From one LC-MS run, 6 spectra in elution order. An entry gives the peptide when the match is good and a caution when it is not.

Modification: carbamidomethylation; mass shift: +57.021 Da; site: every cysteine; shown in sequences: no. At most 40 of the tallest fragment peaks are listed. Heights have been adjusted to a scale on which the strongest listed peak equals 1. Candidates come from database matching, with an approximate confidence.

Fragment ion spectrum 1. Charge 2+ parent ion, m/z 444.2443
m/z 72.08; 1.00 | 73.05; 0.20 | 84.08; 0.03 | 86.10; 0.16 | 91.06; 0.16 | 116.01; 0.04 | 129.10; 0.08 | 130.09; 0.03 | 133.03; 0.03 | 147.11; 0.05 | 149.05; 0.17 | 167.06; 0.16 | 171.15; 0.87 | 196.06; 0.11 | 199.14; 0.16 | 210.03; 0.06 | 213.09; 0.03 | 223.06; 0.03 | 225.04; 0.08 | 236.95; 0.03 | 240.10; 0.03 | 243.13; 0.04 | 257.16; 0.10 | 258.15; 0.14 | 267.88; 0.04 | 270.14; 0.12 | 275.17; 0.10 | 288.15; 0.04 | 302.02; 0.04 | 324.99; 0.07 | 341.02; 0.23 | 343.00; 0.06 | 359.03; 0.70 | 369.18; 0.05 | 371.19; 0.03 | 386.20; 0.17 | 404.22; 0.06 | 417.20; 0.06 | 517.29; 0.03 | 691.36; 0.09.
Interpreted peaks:
Imm-K-NH3: 84.08
Imm-L/I: 86.10
y1-H2O: 129.10
y1-NH3: 130.09
y1: 147.11
b2: 243.13
y2-H2O: 257.16
y2: 275.17
b3: 371.19
y4: 517.29
Assignment: LEQELQK
How sure: 35%
Not ruled out: EIQEIQK, probability 25%; something unlisted, probability 40%

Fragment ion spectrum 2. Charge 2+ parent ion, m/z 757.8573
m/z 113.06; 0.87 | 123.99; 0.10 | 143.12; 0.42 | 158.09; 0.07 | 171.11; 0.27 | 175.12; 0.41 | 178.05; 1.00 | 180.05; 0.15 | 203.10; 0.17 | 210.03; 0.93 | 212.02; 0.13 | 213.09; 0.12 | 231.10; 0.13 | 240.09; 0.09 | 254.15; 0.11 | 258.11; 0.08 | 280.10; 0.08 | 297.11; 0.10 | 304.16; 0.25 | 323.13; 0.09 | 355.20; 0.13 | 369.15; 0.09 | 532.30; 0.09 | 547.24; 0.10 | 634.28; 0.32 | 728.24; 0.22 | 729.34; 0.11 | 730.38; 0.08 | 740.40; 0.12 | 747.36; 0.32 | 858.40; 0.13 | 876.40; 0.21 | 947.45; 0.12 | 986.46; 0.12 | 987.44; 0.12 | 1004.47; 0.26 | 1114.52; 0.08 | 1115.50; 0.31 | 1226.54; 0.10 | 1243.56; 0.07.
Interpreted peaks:
a2: 143.12
y1-NH3: 158.09
b2: 171.11
y1: 175.12
internal TE[Dehydrated]: 213.09
b3-H2O: 254.15
internal GAE: 258.11
y2: 304.16
y4: 547.24
y5: 634.28
y6-H2O: 729.34
y6: 747.36
y7-H2O: 858.40
y7: 876.40
y8: 947.45
y9-H2O: 986.46
y9-NH3: 987.44
y9: 1004.47
y10-H2O: 1114.52
y10-NH3: 1115.50
y11-NH3: 1226.54
y11: 1243.56
Assignment: AVTE[Dehydrated]QGAELSNEER
How sure: 70%
Not ruled out: AVT[Dehydrated]EQGAELSNEER, probability 20%

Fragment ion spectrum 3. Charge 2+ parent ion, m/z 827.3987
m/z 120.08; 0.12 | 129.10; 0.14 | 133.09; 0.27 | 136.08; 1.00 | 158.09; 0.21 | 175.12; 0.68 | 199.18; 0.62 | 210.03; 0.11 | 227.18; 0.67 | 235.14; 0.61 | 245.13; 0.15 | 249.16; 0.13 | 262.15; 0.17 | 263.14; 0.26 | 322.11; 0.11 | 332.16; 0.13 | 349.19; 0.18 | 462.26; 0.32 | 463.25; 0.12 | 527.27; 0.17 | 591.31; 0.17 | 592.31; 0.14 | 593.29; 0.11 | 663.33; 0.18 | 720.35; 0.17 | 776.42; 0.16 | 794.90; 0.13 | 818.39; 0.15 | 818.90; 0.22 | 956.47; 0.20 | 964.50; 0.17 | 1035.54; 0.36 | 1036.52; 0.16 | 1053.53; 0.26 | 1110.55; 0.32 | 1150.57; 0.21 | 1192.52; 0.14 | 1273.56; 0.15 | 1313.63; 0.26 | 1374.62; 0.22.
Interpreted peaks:
Imm-Y: 136.08
y1-NH3: 158.09
y1: 175.12
a2: 235.14
b2-H2O: 245.13
y2: 262.15
b2: 263.14
y3-NH3: 332.16
y3: 349.19
y4: 462.26
y9-NH3^2: 527.27
y5: 591.31
y6: 720.35
precursor-H2O^2: 818.39
y8-NH3: 956.47
y9-NH3: 1053.53
y10-NH3: 1110.55
b10: 1192.52
y11-NH3: 1273.56
b12-H2O: 1374.62
Assignment: VYTM[Dioxidation]GPPREELSSR
How sure: 90%

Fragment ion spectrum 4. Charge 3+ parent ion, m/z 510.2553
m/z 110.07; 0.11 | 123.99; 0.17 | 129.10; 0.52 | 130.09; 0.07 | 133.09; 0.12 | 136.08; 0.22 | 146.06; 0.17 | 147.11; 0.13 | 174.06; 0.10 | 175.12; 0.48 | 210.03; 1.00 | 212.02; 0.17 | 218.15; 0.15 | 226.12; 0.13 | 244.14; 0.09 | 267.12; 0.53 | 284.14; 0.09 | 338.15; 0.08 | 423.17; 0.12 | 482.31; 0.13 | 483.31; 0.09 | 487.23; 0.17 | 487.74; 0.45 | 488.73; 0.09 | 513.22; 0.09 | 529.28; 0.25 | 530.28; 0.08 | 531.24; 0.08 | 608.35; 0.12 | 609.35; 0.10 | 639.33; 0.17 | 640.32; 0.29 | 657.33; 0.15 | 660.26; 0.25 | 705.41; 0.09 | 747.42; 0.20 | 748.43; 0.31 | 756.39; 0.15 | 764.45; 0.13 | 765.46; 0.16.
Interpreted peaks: none made
Assignment: unidentified

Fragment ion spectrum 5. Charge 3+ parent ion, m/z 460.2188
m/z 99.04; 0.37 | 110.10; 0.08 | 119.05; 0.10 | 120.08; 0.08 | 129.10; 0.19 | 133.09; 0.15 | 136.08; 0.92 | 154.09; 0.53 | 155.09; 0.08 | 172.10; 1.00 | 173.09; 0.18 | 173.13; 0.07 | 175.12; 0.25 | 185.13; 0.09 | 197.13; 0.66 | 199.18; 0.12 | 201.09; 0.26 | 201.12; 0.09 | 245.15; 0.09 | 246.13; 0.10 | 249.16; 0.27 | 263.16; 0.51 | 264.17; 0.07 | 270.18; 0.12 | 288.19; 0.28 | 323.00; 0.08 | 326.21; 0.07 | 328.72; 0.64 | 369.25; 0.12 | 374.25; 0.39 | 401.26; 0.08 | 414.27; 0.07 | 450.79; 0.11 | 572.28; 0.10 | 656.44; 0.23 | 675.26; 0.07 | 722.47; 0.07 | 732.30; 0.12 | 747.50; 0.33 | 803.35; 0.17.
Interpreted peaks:
y1-H2O: 129.10
Imm-Y: 136.08
a2: 249.16
y5: 572.28
y6: 732.30
y7: 803.35
Assignment: YLAEVACGD[Dehydrated]DRK
How sure: 15%
Not ruled out: YLAEVACGDD[Dehydrated]RK, probability 15%; something unlisted, probability 70%

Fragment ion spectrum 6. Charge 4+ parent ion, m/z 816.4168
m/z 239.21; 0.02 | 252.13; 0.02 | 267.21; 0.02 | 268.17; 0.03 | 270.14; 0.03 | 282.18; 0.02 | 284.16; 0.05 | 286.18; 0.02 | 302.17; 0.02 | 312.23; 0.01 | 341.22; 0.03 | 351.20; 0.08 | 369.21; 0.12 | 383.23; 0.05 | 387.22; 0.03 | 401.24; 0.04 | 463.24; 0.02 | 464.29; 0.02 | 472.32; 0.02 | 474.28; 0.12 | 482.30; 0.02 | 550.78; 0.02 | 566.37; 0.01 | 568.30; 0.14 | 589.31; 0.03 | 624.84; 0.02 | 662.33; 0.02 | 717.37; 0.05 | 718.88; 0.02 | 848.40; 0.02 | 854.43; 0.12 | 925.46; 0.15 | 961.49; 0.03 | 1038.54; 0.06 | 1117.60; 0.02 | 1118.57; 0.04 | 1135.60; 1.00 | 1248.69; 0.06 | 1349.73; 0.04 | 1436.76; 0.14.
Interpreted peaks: none made
Assignment: no peptide assigned

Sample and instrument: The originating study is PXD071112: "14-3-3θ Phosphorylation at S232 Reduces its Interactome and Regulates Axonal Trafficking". Taxonomy: Mus musculus. Recorded for this sample: material: cerebral cortex; genotype: 14-3-3θ S232A knock-in; sex: female; time: 3 months of age; extract: anti-14-3-3θ immunoprecipitation. Protease: trypsin. Mass spectrometer: LTQ Orbitrap Velos. Fragmentation method: HCD.